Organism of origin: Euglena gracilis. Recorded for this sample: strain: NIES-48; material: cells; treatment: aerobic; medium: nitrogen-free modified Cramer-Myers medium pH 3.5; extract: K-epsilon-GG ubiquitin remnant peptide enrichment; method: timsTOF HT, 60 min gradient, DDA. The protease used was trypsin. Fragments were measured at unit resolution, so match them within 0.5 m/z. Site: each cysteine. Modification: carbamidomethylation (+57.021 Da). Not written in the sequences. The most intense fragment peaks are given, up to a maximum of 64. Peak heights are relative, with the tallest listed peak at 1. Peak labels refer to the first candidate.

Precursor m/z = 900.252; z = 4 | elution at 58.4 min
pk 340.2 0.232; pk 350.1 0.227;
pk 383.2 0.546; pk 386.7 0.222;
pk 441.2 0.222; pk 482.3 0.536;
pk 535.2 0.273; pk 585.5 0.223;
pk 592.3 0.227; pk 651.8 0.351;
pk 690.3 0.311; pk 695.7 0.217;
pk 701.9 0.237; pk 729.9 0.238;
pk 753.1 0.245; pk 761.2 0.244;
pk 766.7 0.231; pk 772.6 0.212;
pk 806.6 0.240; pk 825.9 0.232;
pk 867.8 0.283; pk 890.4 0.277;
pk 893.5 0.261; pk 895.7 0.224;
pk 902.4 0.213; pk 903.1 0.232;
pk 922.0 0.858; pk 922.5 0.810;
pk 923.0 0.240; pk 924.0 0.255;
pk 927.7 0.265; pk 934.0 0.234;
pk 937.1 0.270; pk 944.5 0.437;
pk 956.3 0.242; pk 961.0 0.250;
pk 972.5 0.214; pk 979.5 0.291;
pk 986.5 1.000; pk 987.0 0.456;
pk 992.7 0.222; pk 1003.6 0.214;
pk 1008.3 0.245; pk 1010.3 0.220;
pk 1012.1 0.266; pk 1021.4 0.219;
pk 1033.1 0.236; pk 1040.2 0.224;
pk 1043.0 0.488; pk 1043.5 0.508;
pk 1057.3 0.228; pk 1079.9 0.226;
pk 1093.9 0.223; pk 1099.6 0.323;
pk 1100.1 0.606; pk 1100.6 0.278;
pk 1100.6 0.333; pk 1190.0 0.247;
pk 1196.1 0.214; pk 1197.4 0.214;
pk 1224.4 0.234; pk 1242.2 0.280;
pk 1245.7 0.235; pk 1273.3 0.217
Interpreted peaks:
- 772.6: y8
- 386.7: y8++
- 972.5: y10 +VT
- 729.9: y14++
- 893.5: y17++ +TLL
- 922.0: y18++ +G
- 986.5: y19++ +E
- 1043.5: y20++ +L
- 1100.1: y21++ +L
- 766.7: y22+++ +V
- 1242.2: y24++ +QG
- 383.2: b4
- 482.3: b5 +V
- 944.5: b9
- 895.7: prec-H2O++++
Top candidate: VLVAVYDALATQGVLLEGTLLKPNM[+15.9949]VTPGVDSGIK
Estimated confidence: very likely, 90%
PTMs: oxidation on M25; Elemental formula: C162H273N39O50S; Calculated mass: 3596.9739 Da; Matched intensity: 33%; Bonds covered: 13 of 34; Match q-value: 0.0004; Neutral mass: 3596.979 Da